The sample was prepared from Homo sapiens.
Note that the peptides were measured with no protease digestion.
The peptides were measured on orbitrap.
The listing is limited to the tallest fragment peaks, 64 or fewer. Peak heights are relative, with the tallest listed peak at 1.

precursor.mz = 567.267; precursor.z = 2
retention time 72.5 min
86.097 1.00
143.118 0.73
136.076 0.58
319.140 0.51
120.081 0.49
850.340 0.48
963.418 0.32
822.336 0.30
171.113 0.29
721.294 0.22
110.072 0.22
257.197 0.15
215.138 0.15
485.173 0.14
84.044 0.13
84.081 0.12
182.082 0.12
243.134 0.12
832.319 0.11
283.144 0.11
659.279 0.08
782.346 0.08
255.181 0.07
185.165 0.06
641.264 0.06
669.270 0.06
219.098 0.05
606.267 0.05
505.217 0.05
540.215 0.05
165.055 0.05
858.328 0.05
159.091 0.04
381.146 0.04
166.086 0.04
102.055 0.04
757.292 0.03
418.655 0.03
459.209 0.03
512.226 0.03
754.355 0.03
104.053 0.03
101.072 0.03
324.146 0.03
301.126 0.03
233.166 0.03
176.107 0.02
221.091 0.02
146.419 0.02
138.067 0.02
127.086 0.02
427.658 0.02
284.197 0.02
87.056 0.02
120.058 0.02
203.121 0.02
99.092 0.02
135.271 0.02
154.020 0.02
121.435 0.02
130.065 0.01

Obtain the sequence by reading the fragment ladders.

The uncharged mass of the precursor at m/z 567.267 (2+) is 1132.519 Da.

y ions: C-terminus first, starting mass water plus a proton (19.018):
y1 182.082: +163.064 = Y
y2 319.140: +137.058 = H
y3 505.217: +186.077 = W
y4 606.267: +101.050 = T
y5 721.294: +115.027 = D
y6 850.340: +129.046 = E
y7 963.418: +113.078 = L/I
Gap between the last y ion and the whole peptide (MH+): 170.11 = a gap consistent with A + V, or G + L/I

Beginning at a proton (1.007), read the b ions from the N-terminus:
b2 171.113: +170.106 = a gap consistent with A + V, or G + L/I
b3 284.197: +113.084 = L/I

From these steps alone: [gap 170.106]LEDTWHY. Leu and Ile weigh the same, so both are written L.

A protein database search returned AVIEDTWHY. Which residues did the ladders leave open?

AV accounts for the 170.106 gap (calc. 170.106).
The peptide's calculated mass is 1132.519 Da.

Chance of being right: 0.99
Ion assignments:
- 84.044: immonium E-H2O
- 86.097: immonium L/I
- 102.055: immonium E
- 110.072: immonium H
- 136.076: immonium Y
- 143.118: a(2)
- 159.091: immonium W
- 171.113: b(2)
- 182.082: y(1)
- 215.138: int IE-CO
- 243.134: int IE
- 284.197: b(3)
- 319.140: y(2)
- 324.146: int WH
- 459.209: int IEDT
- 505.217: y(3)
- 606.267: y(4)
- 721.294: y(5)
- 832.319: y(6)-H2O
- 850.340: y(6)
- 963.418: y(7)